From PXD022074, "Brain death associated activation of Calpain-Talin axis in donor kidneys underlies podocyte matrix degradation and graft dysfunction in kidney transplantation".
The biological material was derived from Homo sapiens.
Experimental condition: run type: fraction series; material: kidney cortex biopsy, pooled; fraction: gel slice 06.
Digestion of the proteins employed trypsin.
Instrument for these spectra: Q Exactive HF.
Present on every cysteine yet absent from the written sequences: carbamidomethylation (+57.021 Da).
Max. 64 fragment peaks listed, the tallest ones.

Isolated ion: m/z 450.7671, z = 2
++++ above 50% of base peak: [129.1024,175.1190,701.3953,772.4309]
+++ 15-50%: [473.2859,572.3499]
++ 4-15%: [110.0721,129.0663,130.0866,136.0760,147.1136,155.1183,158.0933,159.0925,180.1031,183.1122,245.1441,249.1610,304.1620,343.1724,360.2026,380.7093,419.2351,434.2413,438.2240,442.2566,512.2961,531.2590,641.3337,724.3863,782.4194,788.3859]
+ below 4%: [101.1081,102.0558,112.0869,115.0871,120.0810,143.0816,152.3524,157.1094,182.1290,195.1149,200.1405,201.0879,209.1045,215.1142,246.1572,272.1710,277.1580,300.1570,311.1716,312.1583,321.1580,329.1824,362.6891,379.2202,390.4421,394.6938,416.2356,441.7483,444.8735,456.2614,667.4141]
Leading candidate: KAEVINAR
Confidence in the match: 99%
Chemical formula: C38H69N13O12; Precursor error: +0.9 ppm; Share of listed intensity explained: 51%; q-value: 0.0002; Neutral mass: 899.520 Da; Order not shown by the fragments: none
What each peak is:
| m/z | ion |
|---|---|
| 175.1190 | y1 |
| 246.1572 | y2 |
| 360.2026 | y3 |
| 473.2859 | y4 |
| 572.3499 | y5 |
| 701.3953 | y6 |
| 772.4309 | y7 |
| 200.1405 | b2 |
| 329.1824 | b3 |
| 157.1094 | y1-H2O |
| 158.0933 | y1-NH3 |
| 343.1724 | y3-NH3 |
| 456.2614 | y4-NH3 |
| 182.1290 | b2-H2O |
| 183.1122 | b2-NH3 |
| 311.1716 | b3-H2O |
| 312.1583 | b3-NH3 |
| 101.1081 | a1 |
| 442.2566 | precursor-NH3²⁺ |
| 201.0879 | internal AE |
| 300.1570 | internal AEV |
| 102.0558 | imm(E) |
| 112.0869 | imm(R-NH3) |